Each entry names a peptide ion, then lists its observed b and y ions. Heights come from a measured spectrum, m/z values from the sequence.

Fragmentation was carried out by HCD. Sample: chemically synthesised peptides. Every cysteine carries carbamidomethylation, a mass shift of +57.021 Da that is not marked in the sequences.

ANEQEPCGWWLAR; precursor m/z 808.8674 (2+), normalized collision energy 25
mz=175.119 int=6 (y1)
mz=186.087 int=9 (b2)
mz=246.156 int=11 (y2)
mz=315.130 int=12 (b3)
mz=359.240 int=10 (y3)
mz=443.188 int=10 (b4)
mz=474.729 int=1 (y7(2+))
mz=523.255 int=12 (y8(2+))
mz=545.319 int=16 (y4)
mz=572.231 int=30 (b5)
mz=587.777 int=1 (y9(2+))
mz=651.806 int=4 (y10(2+))
mz=669.284 int=1 (b6)
mz=716.327 int=3 (y11(2+))
mz=731.399 int=3 (y5)
mz=773.349 int=1 (y12(2+))
mz=788.420 int=7 (y6)
mz=829.315 int=1 (b7)
mz=886.336 int=1 (b8)
mz=948.451 int=3 (y7)
mz=1045.504 int=100 (y8)
mz=1072.415 int=3 (b9)
mz=1174.546 int=18 (y9)
mz=1258.495 int=1 (b10)
mz=1302.605 int=6 (y10)
mz=1371.579 int=1 (b11)
mz=1431.647 int=2 (y11)
mz=1442.616 int=1 (b12)

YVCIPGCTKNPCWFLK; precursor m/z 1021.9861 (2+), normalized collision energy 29
mz=147.113 int=5 (y1)
mz=260.197 int=6 (y2)
mz=263.139 int=18 (b2)
mz=407.265 int=6 (y3)
mz=423.170 int=100 (b3)
mz=536.254 int=7 (b4)
mz=593.345 int=4 (y4)
mz=677.326 int=1 (y10(2+))
mz=705.836 int=2 (y11(2+))
mz=754.363 int=46 (y12(2+))
mz=810.905 int=6 (y13(2+))
mz=850.428 int=25 (y6)
mz=890.920 int=10 (y14(2+))
mz=940.454 int=1 (y15(2+))
mz=964.471 int=9 (y7)
mz=1092.566 int=3 (y8)
mz=1353.644 int=1 (y10)
mz=1410.666 int=6 (y11)
mz=1507.719 int=86 (y12)
mz=1620.802 int=3 (y13)
mz=1636.707 int=1 (b13)
mz=1780.833 int=1 (y14)

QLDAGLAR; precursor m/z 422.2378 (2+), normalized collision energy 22
mz=175.119 int=9 (y1)
mz=208.634 int=1 (y4(2+))
mz=242.150 int=15 (b2)
mz=244.153 int=4 (y5(2+))
mz=246.156 int=39 (y2)
mz=301.666 int=13 (y6(2+))
mz=357.177 int=4 (b3)
mz=358.208 int=1 (y7(2+))
mz=359.240 int=17 (y3)
mz=416.262 int=100 (y4)
mz=428.214 int=1 (b4)
mz=485.235 int=1 (b5)
mz=487.299 int=35 (y5)
mz=598.320 int=1 (b6)
mz=602.326 int=63 (y6)
mz=669.357 int=1 (b7)
mz=715.410 int=5 (y7)

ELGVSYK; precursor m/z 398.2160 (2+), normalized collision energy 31
mz=147.113 int=35 (y1)
mz=243.134 int=3 (b2)
mz=248.642 int=1 (y4(2+))
mz=310.176 int=27 (y2)
mz=333.695 int=2 (y6(2+))
mz=397.208 int=100 (y3)
mz=496.277 int=9 (y4)
mz=553.298 int=98 (y5)
mz=666.382 int=5 (y6)

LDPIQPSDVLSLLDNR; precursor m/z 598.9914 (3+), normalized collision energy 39
mz=175.119 int=31 (y1)
mz=229.118 int=20 (b2)
mz=289.162 int=100 (y2)
mz=326.171 int=20 (b3)
mz=404.189 int=24 (y3)
mz=439.255 int=5 (b4)
mz=517.273 int=58 (y4)
mz=567.314 int=17 (b5)
mz=630.357 int=24 (y5)
mz=717.389 int=87 (y6)
mz=830.473 int=31 (y7)
mz=965.494 int=4 (b9)
mz=1044.568 int=5 (y9)
mz=1131.600 int=3 (y10)

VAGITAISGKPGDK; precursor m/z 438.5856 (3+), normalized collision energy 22
mz=147.113 int=5 (y1)
mz=171.113 int=26 (b2)
mz=228.134 int=4 (b3)
mz=344.685 int=1 (y7(2+))
mz=401.227 int=2 (y8(2+))
mz=436.745 int=4 (y9(2+))
mz=487.269 int=22 (y10(2+))
mz=543.811 int=5 (y11(2+))
mz=544.309 int=5 (y5)
mz=572.322 int=100 (y12(2+))
mz=601.330 int=5 (y6)
mz=607.841 int=63 (y13(2+))
mz=688.362 int=13 (y7)
mz=801.446 int=6 (y8)
mz=872.484 int=3 (y9)
mz=973.531 int=1 (y10)

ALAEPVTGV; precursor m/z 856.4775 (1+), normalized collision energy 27
mz=175.108 int=1 (y2)
mz=185.128 int=2 (b2)
mz=256.166 int=5 (b3)
mz=276.155 int=10 (y3)
mz=375.224 int=1 (y4)
mz=385.208 int=12 (b4)
mz=472.277 int=100 (y5)
mz=482.261 int=4 (b5)
mz=581.329 int=18 (b6)
mz=601.319 int=7 (y6)
mz=672.356 int=2 (y7)
mz=682.377 int=14 (b7)
mz=739.398 int=6 (b8)
mz=785.440 int=1 (y8)

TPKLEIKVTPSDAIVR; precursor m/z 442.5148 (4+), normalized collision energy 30
mz=137.597 int=1 (y2(2+))
mz=175.119 int=20 (y1)
mz=194.139 int=9 (y3(2+))
mz=199.108 int=5 (b2)
mz=229.658 int=5 (y4(2+))
mz=274.187 int=100 (y2)
mz=285.168 int=1 (b5(2+))
mz=287.171 int=1 (y5(2+))
mz=327.203 int=5 (b3)
mz=337.546 int=1 (b9(3+))
mz=341.710 int=1 (b6(2+))
mz=369.897 int=4 (b10(3+))
mz=379.214 int=2 (y7(2+))
mz=387.271 int=73 (y3)
mz=398.908 int=1 (b11(3+))
mz=405.758 int=2 (b7(2+))
mz=437.250 int=1 (b12(3+))
mz=440.287 int=5 (b4)
mz=455.292 int=6 (b8(2+))
mz=458.309 int=44 (y4)
mz=505.816 int=38 (b9(2+))
mz=554.342 int=1 (b10(2+))
mz=556.001 int=1 (y15(3+))
mz=569.329 int=9 (b5)
mz=573.336 int=32 (y5)
mz=597.858 int=8 (b11(2+))
mz=655.372 int=44 (b12(2+))
mz=660.367 int=7 (y6)
mz=682.413 int=13 (b6)
mz=690.890 int=12 (b13(2+))
mz=810.508 int=2 (b7)
mz=909.577 int=2 (b8)
mz=1010.624 int=3 (b9)